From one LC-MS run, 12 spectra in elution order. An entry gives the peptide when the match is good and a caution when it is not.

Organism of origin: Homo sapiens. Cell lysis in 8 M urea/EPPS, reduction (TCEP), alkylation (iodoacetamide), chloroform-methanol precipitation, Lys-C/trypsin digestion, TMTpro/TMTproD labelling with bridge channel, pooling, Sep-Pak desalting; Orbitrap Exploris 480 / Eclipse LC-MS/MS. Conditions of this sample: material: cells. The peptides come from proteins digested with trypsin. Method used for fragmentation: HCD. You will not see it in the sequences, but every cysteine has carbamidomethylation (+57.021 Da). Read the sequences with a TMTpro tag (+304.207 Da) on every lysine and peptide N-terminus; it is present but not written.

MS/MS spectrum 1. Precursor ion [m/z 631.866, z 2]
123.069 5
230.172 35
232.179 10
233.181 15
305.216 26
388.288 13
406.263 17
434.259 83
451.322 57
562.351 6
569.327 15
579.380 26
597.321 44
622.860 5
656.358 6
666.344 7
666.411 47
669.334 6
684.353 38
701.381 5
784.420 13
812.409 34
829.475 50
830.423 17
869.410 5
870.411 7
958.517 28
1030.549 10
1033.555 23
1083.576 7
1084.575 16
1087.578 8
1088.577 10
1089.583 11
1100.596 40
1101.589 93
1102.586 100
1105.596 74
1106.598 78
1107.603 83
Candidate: none found

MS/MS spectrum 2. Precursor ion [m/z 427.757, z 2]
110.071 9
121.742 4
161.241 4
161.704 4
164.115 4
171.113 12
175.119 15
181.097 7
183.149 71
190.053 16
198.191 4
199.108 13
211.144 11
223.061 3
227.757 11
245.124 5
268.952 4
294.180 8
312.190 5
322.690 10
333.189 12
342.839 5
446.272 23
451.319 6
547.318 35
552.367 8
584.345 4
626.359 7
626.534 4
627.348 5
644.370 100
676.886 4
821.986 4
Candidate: unidentified

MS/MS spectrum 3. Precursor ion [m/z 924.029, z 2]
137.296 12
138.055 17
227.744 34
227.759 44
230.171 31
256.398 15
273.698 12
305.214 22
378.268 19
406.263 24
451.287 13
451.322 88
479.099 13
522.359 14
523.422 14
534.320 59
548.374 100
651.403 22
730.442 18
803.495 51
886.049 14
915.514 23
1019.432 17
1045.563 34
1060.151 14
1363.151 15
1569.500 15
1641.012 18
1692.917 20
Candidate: TQPVQGEPSAPK
Match confidence: fairly confident, 95%
PTMs: only the fixed ones; Explained intensity: 51%; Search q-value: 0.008; Organism: Homo sapiens
What each peak is: 305.214 is intact tag | 378.268 is a1 | 406.263 is b1 | 451.322 is y1 | 534.320 is b2 | 548.374 is y2 | 730.442 is b4 | 803.495 is y5 | 915.514 is b6

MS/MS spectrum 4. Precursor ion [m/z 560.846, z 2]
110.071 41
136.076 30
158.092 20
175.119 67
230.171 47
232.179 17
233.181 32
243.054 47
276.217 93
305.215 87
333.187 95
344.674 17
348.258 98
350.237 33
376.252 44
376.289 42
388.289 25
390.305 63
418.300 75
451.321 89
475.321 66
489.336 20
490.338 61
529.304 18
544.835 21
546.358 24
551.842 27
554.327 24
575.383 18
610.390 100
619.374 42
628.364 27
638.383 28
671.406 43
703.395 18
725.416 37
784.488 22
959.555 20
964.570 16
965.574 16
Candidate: no reliable match

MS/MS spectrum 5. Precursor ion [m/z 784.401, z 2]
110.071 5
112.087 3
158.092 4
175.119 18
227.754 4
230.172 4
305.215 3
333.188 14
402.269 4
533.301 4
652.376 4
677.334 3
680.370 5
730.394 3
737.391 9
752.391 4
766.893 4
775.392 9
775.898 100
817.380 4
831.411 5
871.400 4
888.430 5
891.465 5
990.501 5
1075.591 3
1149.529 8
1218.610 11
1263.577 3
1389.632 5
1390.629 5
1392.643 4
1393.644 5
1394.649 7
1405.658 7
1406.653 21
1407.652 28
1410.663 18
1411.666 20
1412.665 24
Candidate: no reliable match

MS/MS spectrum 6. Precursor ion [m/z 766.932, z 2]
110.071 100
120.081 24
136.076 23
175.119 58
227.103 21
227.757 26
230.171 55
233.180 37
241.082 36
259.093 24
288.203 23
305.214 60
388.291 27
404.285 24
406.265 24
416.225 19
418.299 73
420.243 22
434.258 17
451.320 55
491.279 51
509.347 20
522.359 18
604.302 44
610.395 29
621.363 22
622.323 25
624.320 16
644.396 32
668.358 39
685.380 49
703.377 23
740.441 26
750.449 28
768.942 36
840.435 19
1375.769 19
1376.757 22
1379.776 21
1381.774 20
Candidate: not identified

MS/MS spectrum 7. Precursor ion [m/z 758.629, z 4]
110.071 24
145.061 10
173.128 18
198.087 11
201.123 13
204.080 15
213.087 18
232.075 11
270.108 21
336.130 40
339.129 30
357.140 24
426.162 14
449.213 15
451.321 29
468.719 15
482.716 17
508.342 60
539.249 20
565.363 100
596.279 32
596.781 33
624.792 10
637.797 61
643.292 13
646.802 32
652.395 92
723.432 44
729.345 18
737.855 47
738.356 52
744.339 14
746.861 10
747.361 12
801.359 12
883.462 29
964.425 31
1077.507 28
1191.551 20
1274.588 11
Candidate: unknown

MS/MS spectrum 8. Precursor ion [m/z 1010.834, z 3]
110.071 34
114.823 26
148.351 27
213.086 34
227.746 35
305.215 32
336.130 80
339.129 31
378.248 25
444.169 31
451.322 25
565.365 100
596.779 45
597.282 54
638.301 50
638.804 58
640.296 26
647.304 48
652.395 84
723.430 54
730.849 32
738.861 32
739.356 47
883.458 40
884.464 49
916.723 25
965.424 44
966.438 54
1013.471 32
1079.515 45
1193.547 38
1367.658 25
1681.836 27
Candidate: not identified

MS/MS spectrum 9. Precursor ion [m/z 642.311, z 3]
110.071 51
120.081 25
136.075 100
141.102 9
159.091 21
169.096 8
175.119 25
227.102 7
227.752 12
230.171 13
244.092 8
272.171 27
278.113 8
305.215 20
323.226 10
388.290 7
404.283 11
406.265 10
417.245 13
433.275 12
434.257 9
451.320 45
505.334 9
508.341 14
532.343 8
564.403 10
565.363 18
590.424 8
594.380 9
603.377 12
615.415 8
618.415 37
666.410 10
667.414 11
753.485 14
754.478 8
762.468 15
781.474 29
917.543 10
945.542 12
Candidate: not identified

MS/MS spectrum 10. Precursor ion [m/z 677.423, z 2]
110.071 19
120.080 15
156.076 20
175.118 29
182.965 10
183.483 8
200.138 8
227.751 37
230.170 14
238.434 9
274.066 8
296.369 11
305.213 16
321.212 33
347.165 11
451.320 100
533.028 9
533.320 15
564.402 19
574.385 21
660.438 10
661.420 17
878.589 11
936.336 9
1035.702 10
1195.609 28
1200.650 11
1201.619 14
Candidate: unassigned

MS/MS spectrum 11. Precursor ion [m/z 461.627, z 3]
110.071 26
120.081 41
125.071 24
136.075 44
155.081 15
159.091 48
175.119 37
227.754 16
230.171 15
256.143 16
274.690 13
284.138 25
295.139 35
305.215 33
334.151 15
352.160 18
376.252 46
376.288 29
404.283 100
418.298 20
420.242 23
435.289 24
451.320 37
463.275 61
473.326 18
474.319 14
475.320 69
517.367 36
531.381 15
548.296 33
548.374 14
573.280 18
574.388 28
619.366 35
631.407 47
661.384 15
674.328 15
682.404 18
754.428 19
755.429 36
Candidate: no reliable match

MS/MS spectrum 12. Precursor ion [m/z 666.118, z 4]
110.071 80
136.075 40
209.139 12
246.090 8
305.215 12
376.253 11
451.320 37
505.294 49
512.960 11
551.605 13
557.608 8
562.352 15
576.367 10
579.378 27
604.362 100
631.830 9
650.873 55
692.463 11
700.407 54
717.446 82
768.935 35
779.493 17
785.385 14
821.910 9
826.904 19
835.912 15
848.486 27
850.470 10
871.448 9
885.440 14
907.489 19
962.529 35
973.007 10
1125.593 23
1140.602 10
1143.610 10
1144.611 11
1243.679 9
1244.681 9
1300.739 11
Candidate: unidentified